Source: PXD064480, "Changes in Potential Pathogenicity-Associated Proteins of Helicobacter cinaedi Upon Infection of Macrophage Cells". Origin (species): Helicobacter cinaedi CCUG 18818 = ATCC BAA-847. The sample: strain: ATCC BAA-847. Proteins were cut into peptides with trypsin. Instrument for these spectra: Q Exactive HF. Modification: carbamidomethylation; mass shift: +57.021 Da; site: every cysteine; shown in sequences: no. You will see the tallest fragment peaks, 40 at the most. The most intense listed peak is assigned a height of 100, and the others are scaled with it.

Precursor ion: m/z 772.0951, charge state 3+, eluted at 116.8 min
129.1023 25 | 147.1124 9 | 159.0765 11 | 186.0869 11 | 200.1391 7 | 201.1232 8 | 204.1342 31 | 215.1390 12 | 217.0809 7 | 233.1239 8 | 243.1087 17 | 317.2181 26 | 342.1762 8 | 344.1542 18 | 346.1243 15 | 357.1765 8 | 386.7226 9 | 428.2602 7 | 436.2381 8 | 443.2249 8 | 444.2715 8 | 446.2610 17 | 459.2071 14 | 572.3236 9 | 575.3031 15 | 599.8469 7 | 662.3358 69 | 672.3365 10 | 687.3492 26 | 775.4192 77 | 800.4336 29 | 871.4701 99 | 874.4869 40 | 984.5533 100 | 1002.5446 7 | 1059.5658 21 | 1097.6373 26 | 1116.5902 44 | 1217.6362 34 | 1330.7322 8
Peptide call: KAMLQDIAILTGGQVISEELGK (0.99)
Molecular formula: C101H176N26O33S
Calculated mass: 2313.2614 Da
Error: +0.9 ppm
Explained intensity: 94%
Bonds covered: 18 of 21
Taxon: Helicobacter cinaedi
Measured neutral mass: 2313.263 Da
Residues the ladder does not order: K1-A2, M3-Q5
Interpreted peaks: {"129.1023": "y1-H2O", "147.1124": "y1", "159.0765": "internal TG", "186.0869": "internal GQ", "200.1391": "b2", "201.1232": "internal IS", "204.1342": "y2", "215.1390": "internal LT", "217.0809": "internal SE", "243.1087": "internal GGQ", "317.2181": "y3", "342.1762": "internal GGQV", "344.1542": "internal TGGQ", "346.1243": "internal SEE", "357.1765": "internal LQD", "436.2381": "b8++", "446.2610": "y4", "459.2071": "internal ISEE", "572.3236": "b5", "575.3031": "y5", "599.8469": "b11++", "662.3358": "y6", "687.3492": "b6", "775.4192": "y7", "800.4336": "b7", "871.4701": "b8", "874.4869": "y8", "984.5533": "b9", "1002.5446": "y9", "1059.5658": "y10", "1097.6373": "b10", "1116.5902": "y11", "1217.6362": "y12", "1330.7322": "y13"}